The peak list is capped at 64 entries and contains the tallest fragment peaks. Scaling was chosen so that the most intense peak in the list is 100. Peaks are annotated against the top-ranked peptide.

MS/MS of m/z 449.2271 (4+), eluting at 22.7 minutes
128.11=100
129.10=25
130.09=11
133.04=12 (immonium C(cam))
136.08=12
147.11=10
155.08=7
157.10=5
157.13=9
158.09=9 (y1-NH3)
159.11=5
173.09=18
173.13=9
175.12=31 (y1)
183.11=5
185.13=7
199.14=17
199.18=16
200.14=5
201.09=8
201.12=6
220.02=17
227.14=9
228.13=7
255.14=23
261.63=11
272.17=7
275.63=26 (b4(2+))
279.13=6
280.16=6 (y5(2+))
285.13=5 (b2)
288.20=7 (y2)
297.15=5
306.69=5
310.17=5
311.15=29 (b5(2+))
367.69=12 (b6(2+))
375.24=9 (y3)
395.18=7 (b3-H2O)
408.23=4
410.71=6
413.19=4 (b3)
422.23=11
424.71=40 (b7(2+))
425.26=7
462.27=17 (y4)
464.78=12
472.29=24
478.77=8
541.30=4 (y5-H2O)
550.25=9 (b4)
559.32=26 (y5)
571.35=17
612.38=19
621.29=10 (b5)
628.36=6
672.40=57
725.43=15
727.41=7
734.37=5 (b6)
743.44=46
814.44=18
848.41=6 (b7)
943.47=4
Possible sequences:
1. HFQHALNIC[Carbamidomethyl]NPSSLR (prob. 0.99)
PTMs: carbamidomethylation on C9; Elemental formula: C77H120N26O22S; Error: +0.1 ppm; Explained intensity: 30%; Order not fixed by the main ion series: H1-F2, I8-N10

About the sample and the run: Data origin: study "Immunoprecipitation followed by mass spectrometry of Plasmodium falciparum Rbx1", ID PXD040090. Source species: Plasmodium falciparum 3D7. Experimental condition: genotype: episomal PfRbx1-myc expression; treatment: Myc-Trap immunoprecipitation; extract: anti-Myc immunoprecipitate eluate. The digestion used trypsin. Instrument: Q Exactive HF; fragmentation: HCD.